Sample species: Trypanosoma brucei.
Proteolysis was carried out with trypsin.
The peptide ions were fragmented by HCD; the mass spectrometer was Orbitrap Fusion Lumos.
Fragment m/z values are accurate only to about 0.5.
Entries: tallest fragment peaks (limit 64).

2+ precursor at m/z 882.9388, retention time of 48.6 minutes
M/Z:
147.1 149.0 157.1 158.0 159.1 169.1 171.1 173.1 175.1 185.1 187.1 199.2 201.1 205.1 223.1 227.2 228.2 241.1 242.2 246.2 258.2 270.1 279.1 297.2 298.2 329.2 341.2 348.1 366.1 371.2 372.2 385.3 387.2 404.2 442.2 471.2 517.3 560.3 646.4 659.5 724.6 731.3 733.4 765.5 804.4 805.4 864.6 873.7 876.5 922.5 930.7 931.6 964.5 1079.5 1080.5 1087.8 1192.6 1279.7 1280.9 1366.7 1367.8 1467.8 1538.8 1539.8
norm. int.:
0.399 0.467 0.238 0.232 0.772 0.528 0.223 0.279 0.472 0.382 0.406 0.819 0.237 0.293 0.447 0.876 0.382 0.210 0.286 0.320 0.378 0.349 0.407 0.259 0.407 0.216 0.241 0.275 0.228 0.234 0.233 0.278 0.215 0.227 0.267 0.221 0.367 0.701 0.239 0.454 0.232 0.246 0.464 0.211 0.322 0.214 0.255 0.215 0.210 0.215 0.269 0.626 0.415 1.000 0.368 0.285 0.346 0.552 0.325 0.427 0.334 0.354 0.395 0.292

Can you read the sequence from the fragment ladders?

The 2+ precursor ion, m/z 882.9388, has neutral mass 1763.863 Da.

Stepping through the y ions from the C-terminus, beginning from water plus a proton (19.018):
y1 147.1: +128.1 = K/Q
y3 404.2: +257.1 = tentatively A + W, or C(+57.02) + P, or E + K/Q, or R + T, order unknown
y4 517.3: +113.1 = L/I
y5 646.4: +129.1 = E
y6 733.4: +87.0 = S
y7 804.4: +71.0 = A
y8 964.5: +160.1 = C(+57.02)
y9 1079.5: +115.0 = D
y10 1192.6: +113.1 = L/I
y11 1279.7: +87.1 = S
y12 1366.7: +87.0 = S
y13 1467.8: +101.1 = T
y14 1538.8: +71.0 = A
Last y -> MH+ (whole peptide): 226.1 = tentatively E + P, or L/I + L/I, order unknown

b ions read from the N-terminal end; the starting point is a proton (1.007):
b2 227.2: +226.2 = tentatively E + P, or L/I + L/I, order unknown
b3 298.2: +71.0 = A

Sequence with mass gaps: [226.2]ATSSLDC(cam)ASEL[257.1](K/Q). L stands for leucine or isoleucine, which have the same mass.

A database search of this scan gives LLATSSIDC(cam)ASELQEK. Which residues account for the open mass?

Gap 226.2 -> LL (226.168)
Gap 257.1 -> QE (257.101)
Calculated mass 1763.861 Da; observed 1763.863 Da.

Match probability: 0.99
Peak annotations:
ion	m/z
y1	147.1
a2	199.2
b2	227.2
a3	270.1
b3	298.2
y3-NH3	387.2
y3	404.2
y4	517.3
y5	646.4
y6	733.4
y7	804.4
y7 isotope	805.4
y8	964.5
y9	1079.5
y9 isotope	1080.5
y10	1192.6
y11	1279.7
y11 isotope	1280.9
y12	1366.7
y12 isotope	1367.8
y13	1467.8
y14	1538.8
y14 isotope	1539.8